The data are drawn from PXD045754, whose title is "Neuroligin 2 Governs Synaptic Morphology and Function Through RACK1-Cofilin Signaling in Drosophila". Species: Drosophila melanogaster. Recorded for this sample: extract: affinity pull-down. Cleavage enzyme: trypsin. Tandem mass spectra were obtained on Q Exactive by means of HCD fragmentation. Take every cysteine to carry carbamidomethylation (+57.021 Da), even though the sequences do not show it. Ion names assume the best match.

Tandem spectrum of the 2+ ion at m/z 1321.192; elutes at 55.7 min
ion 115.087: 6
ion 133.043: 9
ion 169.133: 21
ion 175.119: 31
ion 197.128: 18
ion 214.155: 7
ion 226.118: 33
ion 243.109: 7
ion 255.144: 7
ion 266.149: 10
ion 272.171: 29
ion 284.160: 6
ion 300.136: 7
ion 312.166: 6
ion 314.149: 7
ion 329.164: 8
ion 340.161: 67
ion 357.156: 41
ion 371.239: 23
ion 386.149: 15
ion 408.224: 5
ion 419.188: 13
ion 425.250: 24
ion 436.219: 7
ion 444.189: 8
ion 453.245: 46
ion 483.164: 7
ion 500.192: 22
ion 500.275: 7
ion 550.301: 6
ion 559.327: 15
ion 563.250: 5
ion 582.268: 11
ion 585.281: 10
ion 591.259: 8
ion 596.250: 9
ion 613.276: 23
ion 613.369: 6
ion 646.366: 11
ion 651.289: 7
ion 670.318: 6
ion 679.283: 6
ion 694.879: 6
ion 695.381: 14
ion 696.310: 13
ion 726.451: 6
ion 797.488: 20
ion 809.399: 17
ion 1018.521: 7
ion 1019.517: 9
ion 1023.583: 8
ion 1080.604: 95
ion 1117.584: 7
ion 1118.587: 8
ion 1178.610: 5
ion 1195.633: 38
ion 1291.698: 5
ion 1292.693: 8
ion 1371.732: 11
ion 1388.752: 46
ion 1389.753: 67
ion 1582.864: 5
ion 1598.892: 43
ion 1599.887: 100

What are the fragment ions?
175.119 [y1 +R]; 272.171 [y2 +P]; 371.239 [y3 +V]; 613.369 [y5 +LE]; 726.451 [y6 +L]; 797.488 [y7 +A]; 1023.583 [y9 +PE]; 1080.604 [y10 +G]; 1291.698 [y12 +PN]; 1388.752 [y13 +P]; 694.879 [y13++]; 1598.892 [y15 +PI]; 591.259 [b5]; 255.144 [y2-NH3]; 1371.732 [y13-NH3]; 1195.633 [y22-NH3++]; 314.149 [b3-H2O]; 266.149 [internal-SPV-H2O]; 284.160 [internal-SPV]; 340.161 [internal-PQN]; 357.156 [internal-PVC]; 386.149 [internal-CPQ]; 444.189 [internal-SPVC]; 453.245 [internal-PQNI]; 500.192 [internal-CPQN]; 550.301 [internal-PQNIP]; 582.268 [internal-PVCPQ]; 696.310 [internal-PVCPQN]; 133.043 [immonium C(cam)]; 1389.753 [y13 iso1]

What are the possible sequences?
FSPVCPQNIPIPPNGPEALLEVPR
Probability: 99%
Other contenders: -

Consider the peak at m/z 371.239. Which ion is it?
The signal at m/z 371.239 corresponds to y3, namely the last 3 residues (VPR), charge 1+.